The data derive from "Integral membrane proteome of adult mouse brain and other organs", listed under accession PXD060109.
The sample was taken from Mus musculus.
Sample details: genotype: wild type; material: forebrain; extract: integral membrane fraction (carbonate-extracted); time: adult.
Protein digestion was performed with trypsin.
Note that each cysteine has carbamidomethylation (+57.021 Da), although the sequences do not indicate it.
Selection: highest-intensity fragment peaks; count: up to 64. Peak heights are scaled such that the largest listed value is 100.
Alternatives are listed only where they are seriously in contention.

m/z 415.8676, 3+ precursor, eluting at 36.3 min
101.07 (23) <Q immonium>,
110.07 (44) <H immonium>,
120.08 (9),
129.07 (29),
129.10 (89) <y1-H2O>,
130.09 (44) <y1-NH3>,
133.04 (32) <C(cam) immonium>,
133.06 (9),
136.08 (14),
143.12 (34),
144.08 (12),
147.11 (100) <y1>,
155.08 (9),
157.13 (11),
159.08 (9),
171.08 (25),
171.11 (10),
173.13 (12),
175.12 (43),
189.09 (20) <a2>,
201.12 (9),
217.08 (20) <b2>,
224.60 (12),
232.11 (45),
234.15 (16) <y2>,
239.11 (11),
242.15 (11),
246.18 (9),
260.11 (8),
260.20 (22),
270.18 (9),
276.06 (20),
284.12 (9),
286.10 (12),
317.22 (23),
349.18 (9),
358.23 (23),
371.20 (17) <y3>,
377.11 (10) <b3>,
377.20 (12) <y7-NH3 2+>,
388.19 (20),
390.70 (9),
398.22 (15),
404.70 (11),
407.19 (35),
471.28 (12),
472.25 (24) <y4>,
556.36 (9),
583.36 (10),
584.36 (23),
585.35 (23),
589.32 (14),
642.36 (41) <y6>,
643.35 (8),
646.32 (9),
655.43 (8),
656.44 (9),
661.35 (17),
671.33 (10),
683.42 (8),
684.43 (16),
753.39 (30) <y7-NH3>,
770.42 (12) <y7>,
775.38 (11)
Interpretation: TDCVQGLTHSK
Probability: 99%
Next best: none
PTMs: only the fixed ones | Chemical formula: C50H84N16O19S | Calculated mass: 1244.5819 Da | Precursor error: -0.8 ppm | Share of listed intensity explained: 42% | Backbone bonds with an ion: 8 of 10 | Protein's organism: Mus musculus | Stretches of unproven order: T1-D2, G6-L7